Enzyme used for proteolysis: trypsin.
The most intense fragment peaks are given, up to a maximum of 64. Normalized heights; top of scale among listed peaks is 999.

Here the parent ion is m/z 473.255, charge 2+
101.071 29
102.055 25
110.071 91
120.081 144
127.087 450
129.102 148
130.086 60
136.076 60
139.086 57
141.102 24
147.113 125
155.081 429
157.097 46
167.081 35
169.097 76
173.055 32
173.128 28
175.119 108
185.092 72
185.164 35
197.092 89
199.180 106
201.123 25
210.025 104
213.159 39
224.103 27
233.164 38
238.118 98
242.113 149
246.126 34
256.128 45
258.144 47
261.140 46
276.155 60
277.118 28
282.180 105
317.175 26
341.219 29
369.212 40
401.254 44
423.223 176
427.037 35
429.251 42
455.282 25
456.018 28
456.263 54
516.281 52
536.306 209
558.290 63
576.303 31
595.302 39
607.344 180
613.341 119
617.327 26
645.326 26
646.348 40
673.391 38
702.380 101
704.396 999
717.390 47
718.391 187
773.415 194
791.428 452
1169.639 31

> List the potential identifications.
GPSPALFEK
Conf.: confident

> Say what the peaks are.
E immonium = 102.055, F immonium = 120.081, a2 = 127.087, y1-H2O = 129.102, y1-NH3 = 130.086, internal PA-CO = 141.102, y1 = 147.113, b2 = 155.081, internal PS-CO = 157.097, internal PS-H2O = 167.081, internal PA = 169.097, internal PS = 185.092, b3-H2O = 224.103, internal SPA-H2O = 238.118, b3 = 242.113, internal SPA = 256.128, y2-H2O = 258.144, y2 = 276.155, internal FE = 277.118, internal PAL = 282.180, internal SPAL = 369.212, y3 = 423.223, internal PALF = 429.251, y4 = 536.306, internal PALFE = 558.290, y5 = 607.344, y6 = 704.396, y7-H2O = 773.415, y7 = 791.428

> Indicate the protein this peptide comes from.
60S ribosomal protein L7a (ACA1_271300, L8GNH8), residues 44 to 52.

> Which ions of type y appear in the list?
y1, y2, y3, y4, y5, y6 and y7.

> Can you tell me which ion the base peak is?
The ion y6 accounts for m/z 704.396: the last 6 residues (PALFEK), charge 1+.

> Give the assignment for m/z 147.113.
mz=147.113; ion=y1; description=the last residue (K), charge 1+